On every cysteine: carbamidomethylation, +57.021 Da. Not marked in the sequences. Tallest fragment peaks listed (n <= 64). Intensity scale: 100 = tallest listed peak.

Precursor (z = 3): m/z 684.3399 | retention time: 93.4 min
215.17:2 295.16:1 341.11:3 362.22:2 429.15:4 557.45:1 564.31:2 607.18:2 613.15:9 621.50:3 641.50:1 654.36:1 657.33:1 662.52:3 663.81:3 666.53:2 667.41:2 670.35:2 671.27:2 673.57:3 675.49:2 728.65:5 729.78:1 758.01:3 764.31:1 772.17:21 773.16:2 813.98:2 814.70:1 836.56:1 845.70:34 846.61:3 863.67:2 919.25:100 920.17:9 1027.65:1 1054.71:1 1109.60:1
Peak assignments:
621.50: y11++
772.17: y14++ +SDV
845.70: y15++ +F
919.25: y16++ +F
362.22: b3 +TLF
613.15: y16+++ or y11-NH3++
Sequences that fit:
- TLFFSDVQARGAYPGYMK (0.90)
Elemental formula: C95H139N23O26S | Theoretical neutral mass: 2049.9982 Da | Precursor mass error: -0.2 ppm | Intensity explained: 71% | Cleavages seen: 4 of 17 | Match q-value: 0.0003 | Protein's organism: Bacillus subtilis

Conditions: The origin of the sample is Bacillus subtilis subsp. subtilis str. 168. The sample: strain: 168 trp+; material: cells; extract: Lys-C digest; method: LTQ Orbitrap Elite, CID. The spectra were recorded with CID fragmentation. MS2 resolution: low (0.5 m/z tolerance).